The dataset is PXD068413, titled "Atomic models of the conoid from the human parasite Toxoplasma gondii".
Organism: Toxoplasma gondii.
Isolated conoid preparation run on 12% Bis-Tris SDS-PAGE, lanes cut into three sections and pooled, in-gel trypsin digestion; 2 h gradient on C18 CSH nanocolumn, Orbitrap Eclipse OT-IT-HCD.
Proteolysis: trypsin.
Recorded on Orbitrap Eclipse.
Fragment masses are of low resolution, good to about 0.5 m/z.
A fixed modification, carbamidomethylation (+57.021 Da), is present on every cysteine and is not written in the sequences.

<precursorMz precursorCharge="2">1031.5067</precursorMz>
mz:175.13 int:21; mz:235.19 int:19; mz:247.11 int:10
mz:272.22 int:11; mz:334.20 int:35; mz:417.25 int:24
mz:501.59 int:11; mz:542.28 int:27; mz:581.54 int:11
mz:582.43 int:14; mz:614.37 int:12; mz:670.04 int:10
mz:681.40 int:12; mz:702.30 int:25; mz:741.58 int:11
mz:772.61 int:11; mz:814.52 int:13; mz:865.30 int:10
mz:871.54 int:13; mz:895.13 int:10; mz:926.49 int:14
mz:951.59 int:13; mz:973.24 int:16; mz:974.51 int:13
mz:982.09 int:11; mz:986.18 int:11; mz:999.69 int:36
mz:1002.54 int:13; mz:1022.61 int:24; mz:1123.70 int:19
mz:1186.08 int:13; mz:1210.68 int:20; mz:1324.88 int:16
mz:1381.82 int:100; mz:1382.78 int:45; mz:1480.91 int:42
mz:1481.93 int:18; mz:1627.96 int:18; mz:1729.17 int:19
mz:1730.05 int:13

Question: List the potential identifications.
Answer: M[Oxidation]SVTFVGNSTAIQEMFKR
Confidence in the match: 99%
Competing matches: none found

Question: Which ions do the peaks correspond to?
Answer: {"175.13": "y1", "581.54": "y4", "951.59": "y7", "1123.70": "y9", "1210.68": "y10", "1324.88": "y11", "1381.82": "y12", "1480.91": "y13", "1627.96": "y14", "814.52": "y14^2", "1729.17": "y15", "865.30": "y15^2", "235.19": "b2", "334.20": "b3", "582.43": "b5", "681.40": "b6", "417.25": "b4-H2O", "1382.78": "y12 M+1", "1730.05": "y15 M+1"}

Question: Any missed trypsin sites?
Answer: Count: 1. Location: after K17.

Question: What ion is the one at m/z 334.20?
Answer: The peak at m/z 334.20 comes from b3, that is, the first 3 residues (MSV), charge 1+.

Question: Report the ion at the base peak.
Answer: The peak at m/z 1381.82 is y12: the last 12 residues (GNSTAIQEMFKR), charge 1+.